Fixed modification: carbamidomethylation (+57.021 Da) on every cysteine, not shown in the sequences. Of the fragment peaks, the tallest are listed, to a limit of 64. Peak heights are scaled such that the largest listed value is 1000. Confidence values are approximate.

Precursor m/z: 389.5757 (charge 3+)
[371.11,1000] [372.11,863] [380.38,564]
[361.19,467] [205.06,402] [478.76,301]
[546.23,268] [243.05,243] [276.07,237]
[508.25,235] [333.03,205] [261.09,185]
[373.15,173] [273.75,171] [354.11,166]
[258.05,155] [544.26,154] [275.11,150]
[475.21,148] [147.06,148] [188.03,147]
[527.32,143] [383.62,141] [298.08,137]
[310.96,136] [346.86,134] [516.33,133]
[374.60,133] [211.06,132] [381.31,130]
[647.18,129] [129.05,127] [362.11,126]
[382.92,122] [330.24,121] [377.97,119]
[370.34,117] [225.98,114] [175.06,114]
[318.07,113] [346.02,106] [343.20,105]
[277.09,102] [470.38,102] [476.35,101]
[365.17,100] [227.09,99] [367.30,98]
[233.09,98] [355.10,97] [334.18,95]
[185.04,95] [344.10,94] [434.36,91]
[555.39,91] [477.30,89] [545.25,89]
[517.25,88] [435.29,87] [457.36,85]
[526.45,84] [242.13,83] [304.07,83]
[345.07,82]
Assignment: (+26)-LASPLLAAEKK (55%)
Neutral mass: 1165.705 Da
Ions assigned: {"y1-H2O": 129.05, "y1": 147.06, "b2": 211.06, "y5^2+": 273.75, "y2": 275.11, "b3": 298.08, "y6^2+": 330.24, "b7^2+": 346.86, "y4": 475.21, "y9^2+": 478.76, "b5": 508.25, "y5": 546.23}

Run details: Conditions of this sample: run type: standard; material: synthetic tryptic peptide pool. Fragmentation was carried out by CID, with Orbitrap Fusion ETD as the instrument. Fragment tolerance: 0.5 m/z. Origin: chemical peptide synthesis.